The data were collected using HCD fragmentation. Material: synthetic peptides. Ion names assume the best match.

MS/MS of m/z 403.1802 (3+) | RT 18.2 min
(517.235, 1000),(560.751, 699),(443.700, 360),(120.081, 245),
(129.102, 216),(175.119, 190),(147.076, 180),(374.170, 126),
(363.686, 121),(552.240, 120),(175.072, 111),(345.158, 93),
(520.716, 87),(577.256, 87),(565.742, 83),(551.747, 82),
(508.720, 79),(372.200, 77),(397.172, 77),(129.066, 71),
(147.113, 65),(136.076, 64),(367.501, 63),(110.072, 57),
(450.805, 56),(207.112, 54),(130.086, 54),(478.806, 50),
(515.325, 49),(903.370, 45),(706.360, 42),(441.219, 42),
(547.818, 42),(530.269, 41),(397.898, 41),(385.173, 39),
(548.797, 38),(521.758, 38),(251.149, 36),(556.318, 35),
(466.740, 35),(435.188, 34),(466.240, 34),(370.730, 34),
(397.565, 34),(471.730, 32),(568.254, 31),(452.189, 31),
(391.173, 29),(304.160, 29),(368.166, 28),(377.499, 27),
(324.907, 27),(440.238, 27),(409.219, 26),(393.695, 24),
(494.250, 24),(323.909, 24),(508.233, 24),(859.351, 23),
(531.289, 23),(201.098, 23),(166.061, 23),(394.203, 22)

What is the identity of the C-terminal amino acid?
R, arginine.

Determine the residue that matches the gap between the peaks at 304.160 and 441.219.
The gap amounts to 137.059; the matching residue is histidine (H) at residue mass 137.059.

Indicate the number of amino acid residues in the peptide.
9 amino acid residues.

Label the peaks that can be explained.
517.235 y7++, 560.751 y8++, 443.700 y6++, 120.081 Imm-F, 175.119 y1, 147.076 a2, 374.170 y8+++, 363.686 y5++, 552.240 y8-NH3++, 175.072 b2, 345.158 y7+++, 551.747 y8-H2O++, 508.720 y7-NH3++, 397.172 parent-H2O+++, 110.072 Imm-H, 441.219 y3, 435.188 y6-NH3++, 304.160 y2, 508.233 y7-H2O++

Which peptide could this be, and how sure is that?
SSFC[Carbamidomethyl]REHER
How sure: 0.99